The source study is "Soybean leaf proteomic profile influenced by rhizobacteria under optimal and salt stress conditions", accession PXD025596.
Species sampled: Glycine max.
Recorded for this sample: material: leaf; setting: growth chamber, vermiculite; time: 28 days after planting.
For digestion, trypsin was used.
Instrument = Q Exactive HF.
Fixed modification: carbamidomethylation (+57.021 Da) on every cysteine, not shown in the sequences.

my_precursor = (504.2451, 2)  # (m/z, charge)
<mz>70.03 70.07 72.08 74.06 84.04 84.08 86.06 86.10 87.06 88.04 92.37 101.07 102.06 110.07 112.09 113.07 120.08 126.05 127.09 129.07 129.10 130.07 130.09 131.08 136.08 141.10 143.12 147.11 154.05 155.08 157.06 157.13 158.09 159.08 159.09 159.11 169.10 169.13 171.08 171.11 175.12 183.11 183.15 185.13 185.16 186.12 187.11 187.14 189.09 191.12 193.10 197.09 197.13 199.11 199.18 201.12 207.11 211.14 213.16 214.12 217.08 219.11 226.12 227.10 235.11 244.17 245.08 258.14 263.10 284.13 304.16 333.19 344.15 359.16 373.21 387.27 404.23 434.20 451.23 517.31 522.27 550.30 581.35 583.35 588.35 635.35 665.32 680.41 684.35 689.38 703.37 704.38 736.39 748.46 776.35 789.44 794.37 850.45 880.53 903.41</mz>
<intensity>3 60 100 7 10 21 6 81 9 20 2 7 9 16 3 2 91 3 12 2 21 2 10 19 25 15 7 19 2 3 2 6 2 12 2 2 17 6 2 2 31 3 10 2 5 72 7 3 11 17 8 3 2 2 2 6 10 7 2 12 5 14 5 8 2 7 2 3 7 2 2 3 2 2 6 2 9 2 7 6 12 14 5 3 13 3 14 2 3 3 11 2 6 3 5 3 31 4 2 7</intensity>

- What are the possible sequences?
  NVEDVFER
How sure: confident
Next best: nothing close

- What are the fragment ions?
  Imm-V = 72.08; Imm-E-H2O = 84.04; a1 = 87.06; Imm-D = 88.04; Imm-E = 102.06; Imm-R-NH3 = 112.09; Imm-F = 120.08; y1-NH3 = 158.09; y1 = 175.12; a2 = 186.12; b2-NH3 = 197.09; b2 = 214.12; y2 = 304.16; int. VED = 344.15; y3-NH3 = 434.20; y3 = 451.23; y4 = 550.30; y5 = 665.32; y6-H2O = 776.35; y6 = 794.37
Probable co-eluting peptide: SAFDALAASR (2+), giving b2 = 159.08; y3 = 333.19; y4 = 404.23; y5 = 517.31; y6 = 588.35; y7 = 703.37; y8 = 850.45